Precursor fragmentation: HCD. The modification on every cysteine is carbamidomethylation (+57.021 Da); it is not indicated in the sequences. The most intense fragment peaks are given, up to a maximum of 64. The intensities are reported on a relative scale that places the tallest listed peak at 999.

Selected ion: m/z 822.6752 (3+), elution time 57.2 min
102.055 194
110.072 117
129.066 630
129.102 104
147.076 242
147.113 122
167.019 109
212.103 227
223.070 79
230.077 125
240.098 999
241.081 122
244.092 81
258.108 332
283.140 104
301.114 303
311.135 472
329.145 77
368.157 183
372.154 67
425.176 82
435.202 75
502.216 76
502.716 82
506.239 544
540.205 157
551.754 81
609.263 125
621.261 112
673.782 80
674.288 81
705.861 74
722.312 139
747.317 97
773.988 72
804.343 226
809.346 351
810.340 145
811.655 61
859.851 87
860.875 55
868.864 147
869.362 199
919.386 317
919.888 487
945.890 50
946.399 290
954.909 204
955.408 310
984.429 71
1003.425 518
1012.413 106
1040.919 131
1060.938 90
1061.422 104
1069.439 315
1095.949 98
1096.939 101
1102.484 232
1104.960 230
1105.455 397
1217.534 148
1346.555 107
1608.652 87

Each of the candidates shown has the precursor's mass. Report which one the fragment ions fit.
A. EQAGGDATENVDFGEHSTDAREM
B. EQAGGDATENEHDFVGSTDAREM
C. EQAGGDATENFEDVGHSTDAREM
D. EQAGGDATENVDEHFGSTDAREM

Candidate C: EQAGGDATENFEDVGHSTDAREM.

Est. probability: 0.99
Peak annotations:
102.055: a1
110.072: H immonium
129.066: AG internal
230.077: GGD internal
240.098: b2-H2O
241.081: b2-NH3
244.092: EN internal
258.108: b2
301.114: AGGD internal
311.135: y5++
329.145: b3
368.157: b4-H2O
425.176: b5-H2O
435.202: y3
502.216: y9++
502.716: y9++ isotope
506.239: y4
540.205: b6-H2O
551.754: y10++
609.263: y11++
621.261: y5
673.782: y12++
674.288: y12++ isotope
722.312: y6
747.317: y13++
804.343: y14++
809.346: y7
859.851: y15-H2O++
868.864: y15++
869.362: y15++ isotope
919.386: y16++
919.888: y16++ isotope
945.890: y17-H2O++
946.399: y8
954.909: y17++
955.408: y17++ isotope
1003.425: y9
1012.413: y18++
1040.919: y19++
1060.938: y20-NH3++
1069.439: y20++
1095.949: y21-H2O++
1102.484: y10
1104.960: y21++
1105.455: y21++ isotope
1217.534: y11
1346.555: y12